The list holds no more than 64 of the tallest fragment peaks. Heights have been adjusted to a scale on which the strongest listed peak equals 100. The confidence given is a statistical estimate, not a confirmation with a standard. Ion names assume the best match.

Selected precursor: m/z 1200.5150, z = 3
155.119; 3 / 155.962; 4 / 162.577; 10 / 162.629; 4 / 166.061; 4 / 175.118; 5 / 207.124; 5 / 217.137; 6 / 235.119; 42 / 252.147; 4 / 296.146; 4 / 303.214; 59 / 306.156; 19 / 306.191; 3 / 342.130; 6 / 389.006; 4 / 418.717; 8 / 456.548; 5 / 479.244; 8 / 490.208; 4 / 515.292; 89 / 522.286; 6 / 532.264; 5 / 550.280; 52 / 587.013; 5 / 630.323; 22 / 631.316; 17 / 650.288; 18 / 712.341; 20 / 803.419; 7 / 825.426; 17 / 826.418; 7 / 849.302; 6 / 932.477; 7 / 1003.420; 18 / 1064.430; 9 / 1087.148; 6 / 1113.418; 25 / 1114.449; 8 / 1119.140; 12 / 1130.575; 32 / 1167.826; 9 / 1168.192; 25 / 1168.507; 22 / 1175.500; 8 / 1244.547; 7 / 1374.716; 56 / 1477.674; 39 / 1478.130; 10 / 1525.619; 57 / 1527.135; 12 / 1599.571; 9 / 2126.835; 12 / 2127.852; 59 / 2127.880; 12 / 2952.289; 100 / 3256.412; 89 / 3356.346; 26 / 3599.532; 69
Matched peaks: 175.118 -> y1, 207.124 -> PH-CO internal, 217.137 -> a2, 235.119 -> PH internal, 303.214 -> y2, 306.156 -> PHA internal, 342.130 -> PED internal, 479.244 -> b4, 515.292 -> y4, 522.286 -> a5, 532.264 -> b5-H2O, 550.280 -> b5, 630.323 -> y5, 631.316 -> b12²⁺, 803.419 -> b8, 849.302 -> y14-NH3²⁺, 1003.420 -> y8, 1064.430 -> y19-H3PO4²⁺, 1113.418 -> y19²⁺, 1119.140 -> y30³⁺, 1175.500 -> y10, 1374.716 -> b13, 1525.619 -> y27²⁺, 2127.852 -> y19-H3PO4, 2952.289 -> y27-H3PO4, 3599.532 -> precursor
Ranked matches:
1. MLPHAPGVQMQAIPEDAVQEDS[Phospho]GDEEDDPDKR, 90%
Calculated monoisotopic mass: 3598.5229 Da | Precursor mass error: +0.1 ppm | Bonds covered: 12 of 31 | Observed mass: 3598.523 Da | Order not fixed by the main ion series: M1-L2, P3-H4, P6-V8, Q9-A12, P14-S22, G23-D24, E25-D27, P29-D30

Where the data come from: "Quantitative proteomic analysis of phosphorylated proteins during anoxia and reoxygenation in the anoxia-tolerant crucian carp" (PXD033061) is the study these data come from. The sample under study is from Carassius carassius. The sample: material: brain; extract: phosphopeptides (TiO2 enrichment). The digesting enzyme was trypsin. Instrument for these spectra: Q Exactive.